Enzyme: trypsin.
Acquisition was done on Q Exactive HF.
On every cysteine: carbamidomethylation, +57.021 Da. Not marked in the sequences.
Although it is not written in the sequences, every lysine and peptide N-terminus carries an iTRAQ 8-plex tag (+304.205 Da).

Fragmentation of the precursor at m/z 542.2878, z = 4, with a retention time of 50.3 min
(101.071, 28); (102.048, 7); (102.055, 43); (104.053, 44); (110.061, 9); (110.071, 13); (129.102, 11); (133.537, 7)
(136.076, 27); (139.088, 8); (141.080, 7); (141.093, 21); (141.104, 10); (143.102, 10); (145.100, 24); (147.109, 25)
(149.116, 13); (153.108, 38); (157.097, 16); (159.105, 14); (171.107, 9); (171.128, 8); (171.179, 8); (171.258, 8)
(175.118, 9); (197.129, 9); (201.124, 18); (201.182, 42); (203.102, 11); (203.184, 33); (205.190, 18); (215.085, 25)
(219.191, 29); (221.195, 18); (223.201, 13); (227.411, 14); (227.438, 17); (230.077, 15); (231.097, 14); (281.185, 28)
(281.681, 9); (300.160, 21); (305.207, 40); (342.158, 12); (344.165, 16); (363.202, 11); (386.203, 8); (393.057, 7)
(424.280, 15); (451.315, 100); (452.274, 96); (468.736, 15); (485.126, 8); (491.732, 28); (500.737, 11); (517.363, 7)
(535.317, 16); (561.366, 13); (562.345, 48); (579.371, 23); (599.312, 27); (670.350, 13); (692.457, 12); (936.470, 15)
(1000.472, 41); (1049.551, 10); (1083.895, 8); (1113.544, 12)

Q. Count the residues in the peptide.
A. A total of 13 residues.

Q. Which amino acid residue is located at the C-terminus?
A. Lysine [K].

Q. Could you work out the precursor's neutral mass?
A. Using (m/z − 1.00728) × 4, the mass is 2165.122 Da.

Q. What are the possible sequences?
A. FM(ox)ATNDLMTELQK
Est. probability: 99%

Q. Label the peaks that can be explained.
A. {"451.32": "y_1", "579.37": "y_2", "692.46": "y_3", "452.27": "b_1", "599.31": "b_2", "670.35": "b_3", "1000.47": "b_6", "1113.54": "b_7", "561.37": "y_2-H2O", "562.35": "y_2-NH3", "281.68": "y_2-NH3^2+", "535.32": "b_2-CH4SO", "936.47": "b_6-CH4SO", "1049.55": "b_7-CH4SO", "424.28": "a_1", "101.07": "immonium Q", "102.06": "immonium E", "104.05": "immonium M"}

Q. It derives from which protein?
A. TATA-binding protein interacting (TIP20) domain-containing protein (A0A8C2NHA8), residues 24 to 36; it is shared, with other genes numbering 5.